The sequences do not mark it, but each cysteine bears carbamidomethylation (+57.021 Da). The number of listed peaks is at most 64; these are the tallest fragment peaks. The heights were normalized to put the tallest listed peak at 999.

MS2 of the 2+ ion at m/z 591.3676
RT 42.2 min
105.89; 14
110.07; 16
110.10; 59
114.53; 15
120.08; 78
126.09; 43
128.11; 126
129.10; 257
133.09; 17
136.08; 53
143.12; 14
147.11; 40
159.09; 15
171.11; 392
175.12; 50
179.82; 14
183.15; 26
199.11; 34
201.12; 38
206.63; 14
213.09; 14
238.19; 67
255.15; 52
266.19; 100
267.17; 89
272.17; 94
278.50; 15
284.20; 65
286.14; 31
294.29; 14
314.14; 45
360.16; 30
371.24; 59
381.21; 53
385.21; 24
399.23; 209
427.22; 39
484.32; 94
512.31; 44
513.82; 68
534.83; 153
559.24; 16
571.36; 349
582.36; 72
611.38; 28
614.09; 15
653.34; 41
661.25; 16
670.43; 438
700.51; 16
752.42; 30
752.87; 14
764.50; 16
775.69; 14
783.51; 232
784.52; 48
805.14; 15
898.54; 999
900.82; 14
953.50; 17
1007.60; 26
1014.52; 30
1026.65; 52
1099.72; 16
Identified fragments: 128.11 -> a1, 175.12 -> y1, 201.12 -> int. SL, 255.15 -> y2-NH3, 266.19 -> b2-H2O, 267.17 -> b2-NH3, 272.17 -> y2, 284.20 -> b2, 371.24 -> y3, 381.21 -> b3-H2O, 399.23 -> b3, 484.32 -> y4, 512.31 -> b4, 513.82 -> y9++, 571.36 -> y5, 582.36 -> prec-H2O++, 611.38 -> b5, 670.43 -> y6, 783.51 -> y7, 898.54 -> y8
Candidate: [+42.0106]-LKDIVSLVPR (high)
PTMs: acetylation on the N-terminus | Elemental formula: C54H96N14O15 | Monoisotopic mass: 1180.7180 Da | Error: +2.3 ppm | Protein's organism: Homo sapiens | Precursor neutral mass: 1180.721 Da | Residues whose order the peaks leave open: none

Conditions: The origin of the sample is Homo sapiens. Protein cleavage by trypsin. The fragments were produced by HCD.